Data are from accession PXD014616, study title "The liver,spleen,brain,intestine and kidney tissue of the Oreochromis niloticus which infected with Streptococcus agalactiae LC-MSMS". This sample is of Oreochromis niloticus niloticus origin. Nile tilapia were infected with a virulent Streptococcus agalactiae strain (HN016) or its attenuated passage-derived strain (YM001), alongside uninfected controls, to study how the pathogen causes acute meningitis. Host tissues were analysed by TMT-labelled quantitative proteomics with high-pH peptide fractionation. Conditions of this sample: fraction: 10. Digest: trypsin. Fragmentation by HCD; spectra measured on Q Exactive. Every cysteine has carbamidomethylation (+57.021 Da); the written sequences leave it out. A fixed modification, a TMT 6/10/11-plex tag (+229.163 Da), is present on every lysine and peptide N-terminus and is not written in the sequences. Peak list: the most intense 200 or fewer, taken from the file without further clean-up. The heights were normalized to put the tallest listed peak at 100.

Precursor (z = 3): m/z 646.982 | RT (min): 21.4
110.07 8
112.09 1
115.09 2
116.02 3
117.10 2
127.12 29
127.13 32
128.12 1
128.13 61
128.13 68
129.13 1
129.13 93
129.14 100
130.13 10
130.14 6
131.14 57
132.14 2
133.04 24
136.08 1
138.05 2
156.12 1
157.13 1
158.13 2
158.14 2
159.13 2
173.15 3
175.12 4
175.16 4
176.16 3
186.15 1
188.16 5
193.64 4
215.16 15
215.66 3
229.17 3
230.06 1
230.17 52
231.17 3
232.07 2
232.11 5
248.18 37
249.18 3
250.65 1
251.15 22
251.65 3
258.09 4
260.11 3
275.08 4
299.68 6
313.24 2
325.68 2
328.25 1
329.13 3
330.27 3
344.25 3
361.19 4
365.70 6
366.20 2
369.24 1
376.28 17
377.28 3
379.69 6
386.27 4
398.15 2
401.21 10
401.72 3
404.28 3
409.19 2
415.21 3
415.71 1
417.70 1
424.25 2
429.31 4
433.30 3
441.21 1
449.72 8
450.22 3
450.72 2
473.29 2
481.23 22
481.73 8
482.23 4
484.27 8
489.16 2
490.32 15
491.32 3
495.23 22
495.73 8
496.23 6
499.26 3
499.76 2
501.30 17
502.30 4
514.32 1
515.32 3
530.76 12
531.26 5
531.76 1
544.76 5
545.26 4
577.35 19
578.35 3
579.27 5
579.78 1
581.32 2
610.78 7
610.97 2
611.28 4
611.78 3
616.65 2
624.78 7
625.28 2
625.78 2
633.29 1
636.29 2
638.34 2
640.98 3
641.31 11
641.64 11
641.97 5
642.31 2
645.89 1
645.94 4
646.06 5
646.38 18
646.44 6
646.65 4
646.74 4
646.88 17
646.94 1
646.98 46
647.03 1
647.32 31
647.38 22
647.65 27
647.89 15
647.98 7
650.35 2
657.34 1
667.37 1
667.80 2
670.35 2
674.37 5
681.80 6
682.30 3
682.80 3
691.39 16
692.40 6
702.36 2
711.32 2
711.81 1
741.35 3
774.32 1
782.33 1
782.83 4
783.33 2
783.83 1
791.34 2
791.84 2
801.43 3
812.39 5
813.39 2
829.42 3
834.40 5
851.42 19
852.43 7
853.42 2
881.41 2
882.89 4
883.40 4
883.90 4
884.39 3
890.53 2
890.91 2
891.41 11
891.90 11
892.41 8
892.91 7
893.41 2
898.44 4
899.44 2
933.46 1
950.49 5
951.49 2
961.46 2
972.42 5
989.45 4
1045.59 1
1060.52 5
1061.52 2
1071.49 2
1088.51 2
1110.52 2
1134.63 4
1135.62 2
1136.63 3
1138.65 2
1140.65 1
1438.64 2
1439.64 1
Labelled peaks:
376.28,y1
490.32,y2
577.35,y3
691.39,y4
851.42,y5
950.49,y6
1110.52,y7
1438.64,y10
386.27,b1
193.64,b1(2+)
501.30,b2
251.15,b2(2+)
299.68,b3(2+)
379.69,b4(2+)
829.42,b5
415.21,b5(2+)
989.45,b6
495.23,b6(2+)
1088.51,b7
544.76,b7(2+)
624.78,b8(2+)
681.80,b9(2+)
782.33,b11(2+)
473.29,y2-17
674.37,y4-17
834.40,y5-17
417.70,y5-17(2+)
933.46,y6-17
711.32,y10-17(2+)
484.27,b2-17
581.32,b3-17
741.35,b4-17
812.39,b5-17
972.42,b6-17
1071.49,b7-17
801.43,a5
961.46,a6
1060.52,a7
640.98,p-18(3+)
641.31,p-17(3+)
646.98,p(3+)
232.07,int(CA)
232.11,int(CV-28)
258.09,int(PC)
260.11,int(CV)
275.08,int(CN)
329.13,int(PCA)
489.16,int(PCAC)
112.09,immonium R-17
133.04,immonium C(cam)
230.17,cleaved tag
127.12,tag reporter
127.13,tag reporter
128.12,tag reporter
128.13,tag reporter
128.13,tag reporter
129.13,tag reporter
129.13,tag reporter
129.14,tag reporter
130.13,tag reporter
130.14,tag reporter
131.14,tag reporter
132.14,tag reporter+i
231.17,cleaved tag+i
251.65,b2(2+)+i
377.28,y1+i
415.71,b5(2+)+i
491.32,y2+i
495.73,b6(2+)+i
496.23,b6(2+)+2i
502.30,b2+i
545.26,b7(2+)+i
578.35,y3+i
625.28,b8(2+)+i
625.78,b8(2+)+2i
641.64,p-17(3+)+i
641.97,p-17(3+)+2i
642.31,p-17(3+)+3i
647.32,p(3+)+i
647.65,p(3+)+2i
647.98,p(3+)+3i
682.30,b9(2+)+i
682.80,b9(2+)+2i
692.40,y4+i
711.81,y10-17(2+)+i
813.39,b5-17+i
852.43,y5+i
853.42,y5+2i
951.49,y6+i
1061.52,a7+i
1439.64,y10+i
Match: RDPCACVCNSNK
Confidence: 99%
Modifications: only the fixed ones
Formula: C71[13C]8H133N23[15N]2O25S3
Protein: Perforin-1 (LOC100694155, I3J630)
Residues: 389-400
Taxon: Oreochromis niloticus
Measured neutral mass: 1937.924 Da
Order not fixed by the main ion series: none